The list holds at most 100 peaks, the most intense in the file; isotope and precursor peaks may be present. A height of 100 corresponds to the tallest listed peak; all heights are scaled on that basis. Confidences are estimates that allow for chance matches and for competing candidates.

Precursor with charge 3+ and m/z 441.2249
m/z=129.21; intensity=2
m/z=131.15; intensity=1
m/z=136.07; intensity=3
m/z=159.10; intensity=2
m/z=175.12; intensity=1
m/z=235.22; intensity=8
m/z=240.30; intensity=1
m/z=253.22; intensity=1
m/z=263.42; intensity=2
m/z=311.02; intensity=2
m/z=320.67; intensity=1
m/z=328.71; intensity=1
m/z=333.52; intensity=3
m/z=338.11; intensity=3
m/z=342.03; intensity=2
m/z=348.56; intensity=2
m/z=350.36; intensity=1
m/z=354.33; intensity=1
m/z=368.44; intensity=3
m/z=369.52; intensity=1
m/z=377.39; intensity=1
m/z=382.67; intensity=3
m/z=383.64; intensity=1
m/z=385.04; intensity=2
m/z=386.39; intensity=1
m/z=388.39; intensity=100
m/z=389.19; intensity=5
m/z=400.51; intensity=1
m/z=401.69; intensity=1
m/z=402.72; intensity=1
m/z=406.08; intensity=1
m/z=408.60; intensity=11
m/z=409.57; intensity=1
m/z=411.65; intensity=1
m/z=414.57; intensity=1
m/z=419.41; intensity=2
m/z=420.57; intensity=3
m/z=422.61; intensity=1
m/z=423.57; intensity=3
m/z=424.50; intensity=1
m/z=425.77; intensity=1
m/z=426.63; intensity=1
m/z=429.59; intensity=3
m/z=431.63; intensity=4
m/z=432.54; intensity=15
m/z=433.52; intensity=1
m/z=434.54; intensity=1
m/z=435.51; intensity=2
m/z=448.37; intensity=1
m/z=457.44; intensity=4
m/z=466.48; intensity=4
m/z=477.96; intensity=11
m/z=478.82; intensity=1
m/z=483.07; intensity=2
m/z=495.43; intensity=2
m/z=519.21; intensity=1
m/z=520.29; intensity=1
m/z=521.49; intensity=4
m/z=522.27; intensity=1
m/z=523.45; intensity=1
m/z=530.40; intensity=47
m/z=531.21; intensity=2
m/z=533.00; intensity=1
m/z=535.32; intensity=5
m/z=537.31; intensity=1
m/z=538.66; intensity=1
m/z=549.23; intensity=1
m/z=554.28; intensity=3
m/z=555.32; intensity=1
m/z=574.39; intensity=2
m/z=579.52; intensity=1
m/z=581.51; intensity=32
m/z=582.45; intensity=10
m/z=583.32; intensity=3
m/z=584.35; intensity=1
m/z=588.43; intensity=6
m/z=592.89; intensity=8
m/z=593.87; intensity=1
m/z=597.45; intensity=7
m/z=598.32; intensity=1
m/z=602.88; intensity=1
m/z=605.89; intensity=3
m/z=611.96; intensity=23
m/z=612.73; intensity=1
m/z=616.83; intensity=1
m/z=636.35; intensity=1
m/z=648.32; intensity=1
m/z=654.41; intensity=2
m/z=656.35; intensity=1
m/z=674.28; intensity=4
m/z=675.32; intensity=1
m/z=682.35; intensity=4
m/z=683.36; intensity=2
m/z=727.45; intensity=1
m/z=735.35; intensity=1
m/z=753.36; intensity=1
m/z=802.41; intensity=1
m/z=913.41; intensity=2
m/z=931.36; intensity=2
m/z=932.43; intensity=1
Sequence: VYKEKPEDGEK
Reliability: 99%
Molecular formula: C58H92N14O21
Calculated monoisotopic mass: 1320.6561 Da
Bonds covered: 6 of 10
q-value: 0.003
Protein match: 3-hydroxyacyl-CoA dehydrogenase (BEMITA_LOCUS1537, A0A9P0C818)
Residues: 71-81
Species: Bemisia tabaci
Neutral mass: 1320.653 Da
Order not fixed by the main ion series: E4-K5, P6-D8, G9-E10
Peak identities: y9^2+ = 530.40, y10^2+ = 611.96, y10^3+ = 408.60, a2 = 235.22, b10^2+ = 588.43, y6 = 674.28, y8^2+ = 466.48, imm(Y) = 136.07, y8-18 = 913.41, b8^2+ = 495.43, y6 isotope = 675.32

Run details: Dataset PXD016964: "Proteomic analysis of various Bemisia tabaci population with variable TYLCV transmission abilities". organism=Bemisia tabaci. Sample conditions: material: whole adult insects; medium: cotton seedlings. Protein cleavage by trypsin. The spectra were recorded on LTQ Orbitrap Velos. Fragments were measured at unit resolution, so match them within 0.5 m/z.